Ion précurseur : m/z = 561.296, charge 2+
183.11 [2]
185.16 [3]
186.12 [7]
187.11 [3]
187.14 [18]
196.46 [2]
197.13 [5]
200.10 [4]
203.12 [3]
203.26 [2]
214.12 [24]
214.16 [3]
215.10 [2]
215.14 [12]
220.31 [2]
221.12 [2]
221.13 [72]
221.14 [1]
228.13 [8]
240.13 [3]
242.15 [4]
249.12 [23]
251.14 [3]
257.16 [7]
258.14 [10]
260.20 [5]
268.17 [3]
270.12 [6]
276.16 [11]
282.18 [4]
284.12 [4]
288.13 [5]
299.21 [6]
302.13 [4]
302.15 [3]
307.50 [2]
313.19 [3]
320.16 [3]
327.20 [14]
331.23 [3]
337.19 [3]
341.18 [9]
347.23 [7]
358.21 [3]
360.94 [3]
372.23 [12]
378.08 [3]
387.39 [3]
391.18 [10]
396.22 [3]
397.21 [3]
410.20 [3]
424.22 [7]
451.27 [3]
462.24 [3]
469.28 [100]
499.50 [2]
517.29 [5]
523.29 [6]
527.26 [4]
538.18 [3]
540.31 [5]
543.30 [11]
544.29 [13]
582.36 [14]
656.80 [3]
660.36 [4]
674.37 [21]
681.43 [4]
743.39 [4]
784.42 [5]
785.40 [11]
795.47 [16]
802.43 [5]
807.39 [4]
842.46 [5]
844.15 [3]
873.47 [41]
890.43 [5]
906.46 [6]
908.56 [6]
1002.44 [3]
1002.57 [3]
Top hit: TFAQLGIDEK
Estimated probability: 99%
Runners-up: none
Calculated monoisotopic mass: 1120.5764 Da
Taxon: Chlorobaculum tepidum
Order taken from the database: T1-F2, L5-I7, E9-K10
Assignments:
221.13 a2
249.12 b2
258.14 y2-H2O
276.16 y2
302.15 b3-H2O
313.19 int AQL
320.16 b3
391.18 y3
674.37 y6
784.42 y7-H2O
785.40 y7-NH3
802.43 y7
873.47 y8
Looks chimeric with: GGVINVIPPQK, charge 2, m/z 561.34; its peaks: b3 214.12, b4 327.20, y3 372.23, y4 469.28, b6 540.31, y5 582.36, y6 681.43, y7 795.47, y8 908.56

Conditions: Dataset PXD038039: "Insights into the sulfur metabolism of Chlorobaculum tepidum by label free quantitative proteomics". In terms of species, the sample is from Chlorobaculum tepidum TLS. Recorded for this sample: material: whole cell lysate; time: 40 hours post incubation. Digested with trypsin. Precursors were fragmented using HCD.